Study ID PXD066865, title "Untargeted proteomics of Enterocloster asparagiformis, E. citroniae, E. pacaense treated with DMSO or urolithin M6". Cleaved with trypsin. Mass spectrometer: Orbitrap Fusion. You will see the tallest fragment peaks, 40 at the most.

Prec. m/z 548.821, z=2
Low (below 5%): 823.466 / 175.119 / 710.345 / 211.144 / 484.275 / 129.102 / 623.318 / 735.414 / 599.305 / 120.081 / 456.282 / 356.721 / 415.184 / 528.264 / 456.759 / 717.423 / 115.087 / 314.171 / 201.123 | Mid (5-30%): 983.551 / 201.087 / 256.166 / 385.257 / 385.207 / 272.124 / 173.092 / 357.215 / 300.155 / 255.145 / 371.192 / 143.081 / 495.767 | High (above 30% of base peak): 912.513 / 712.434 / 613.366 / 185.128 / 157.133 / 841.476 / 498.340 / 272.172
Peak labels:
| m/z | ion |
|---|---|
| 175.12 | y1 |
| 272.17 | y2 |
| 385.26 | y3 |
| 498.34 | y4 |
| 613.37 | y5 |
| 712.43 | y6 |
| 356.72 | y6++ |
| 841.48 | y7 |
| 912.51 | y8 |
| 456.76 | y8++ |
| 983.55 | y9 |
| 185.13 | b2 |
| 256.17 | b3 |
| 385.21 | b4 |
| 484.28 | b5 |
| 599.31 | b6 |
| 255.15 | y2-NH3 |
| 823.47 | y7-H2O |
| 157.13 | a2 |
| 357.22 | a4 |
| 456.28 | a5 |
| 115.09 | internal AA-CO |
| 143.08 | internal AA |
| 173.09 | internal AE-CO |
| 201.09 | internal AE |
| 211.14 | internal LP |
| 272.12 | internal AAE |
| 300.16 | internal AEV |
| 371.19 | internal AAEV |
| 415.18 | internal AEVD |
Peptide call: LAAEVDLLPR
Confidence: 0.99
Modified residues: none | Calculated mass: 1095.6288 Da | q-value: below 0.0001